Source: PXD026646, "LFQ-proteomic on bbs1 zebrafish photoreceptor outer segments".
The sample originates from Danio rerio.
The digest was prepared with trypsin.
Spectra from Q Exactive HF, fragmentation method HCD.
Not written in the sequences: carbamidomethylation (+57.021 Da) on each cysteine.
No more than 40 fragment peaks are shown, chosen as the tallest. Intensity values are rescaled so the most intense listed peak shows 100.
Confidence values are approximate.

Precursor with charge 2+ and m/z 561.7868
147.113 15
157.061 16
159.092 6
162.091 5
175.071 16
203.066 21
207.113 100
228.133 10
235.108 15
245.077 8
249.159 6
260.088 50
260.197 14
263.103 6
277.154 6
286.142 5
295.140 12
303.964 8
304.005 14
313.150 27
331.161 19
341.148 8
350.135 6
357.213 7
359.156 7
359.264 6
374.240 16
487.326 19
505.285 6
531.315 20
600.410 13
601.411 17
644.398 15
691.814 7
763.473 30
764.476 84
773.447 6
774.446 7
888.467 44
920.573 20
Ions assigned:
y1 +K 147.113
y2 +I 260.197
y3 +V 359.264
y5 +GD 531.315
y6 +L 644.398
y7 +E 773.447
y8 +D 888.467
b2 +SF 235.108
b3 +D 350.135
a2 207.113
internal LGD 286.142
Potential peptides:
  SFDELGDVIK: 99%
Modifications: none
Elemental formula: C50H79N11O18
Theoretical neutral mass: 1121.5605 Da
Precursor error: -1.3 ppm
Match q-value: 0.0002
Stretches of unproven order: S1-F2, G6-D7
Apparently also in the isolation window: SDGVYIINLK (2+, m/z 561.31): b2 203.066, b3 260.088, b4 359.156, y3 374.240, y4 487.326, y5 600.410, y6 763.473